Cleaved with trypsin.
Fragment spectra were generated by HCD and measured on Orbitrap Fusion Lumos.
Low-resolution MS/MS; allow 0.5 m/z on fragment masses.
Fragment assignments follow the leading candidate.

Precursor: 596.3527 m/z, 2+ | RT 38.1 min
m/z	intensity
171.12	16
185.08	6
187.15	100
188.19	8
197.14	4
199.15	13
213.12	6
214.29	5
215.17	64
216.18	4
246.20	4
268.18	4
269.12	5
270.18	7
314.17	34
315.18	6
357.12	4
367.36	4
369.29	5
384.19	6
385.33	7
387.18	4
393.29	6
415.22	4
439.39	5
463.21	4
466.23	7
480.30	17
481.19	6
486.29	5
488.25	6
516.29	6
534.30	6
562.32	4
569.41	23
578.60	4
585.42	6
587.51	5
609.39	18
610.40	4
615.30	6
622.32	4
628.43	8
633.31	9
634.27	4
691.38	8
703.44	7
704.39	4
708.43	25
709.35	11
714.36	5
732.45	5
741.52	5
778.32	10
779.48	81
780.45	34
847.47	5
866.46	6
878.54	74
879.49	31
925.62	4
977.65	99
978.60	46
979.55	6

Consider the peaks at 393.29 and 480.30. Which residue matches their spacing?
The gap comes to 87.01. The residue that fits is serine (S), residue mass 87.03.

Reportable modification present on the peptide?
No modification to report.

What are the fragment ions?
246.20 → y2 +VK
393.29 → y3 +F
480.30 → y4 +S
609.39 → y5 +E
708.43 → y6 +V
779.48 → y7 +A
878.54 → y8 +V
977.65 → y9 +V
215.17 → b2 +TI
314.17 → b3 +V
691.38 → y6-NH3
197.14 → b2-H2O
187.15 → a2
385.33 → a4
481.19 → y4 isotope
610.40 → y5 isotope
709.35 → y6 isotope
780.45 → y7 isotope
879.49 → y8 isotope
978.60 → y9 isotope

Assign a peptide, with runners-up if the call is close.
TIVVAVESFVK 0.99

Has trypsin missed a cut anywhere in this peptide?
No missed sites.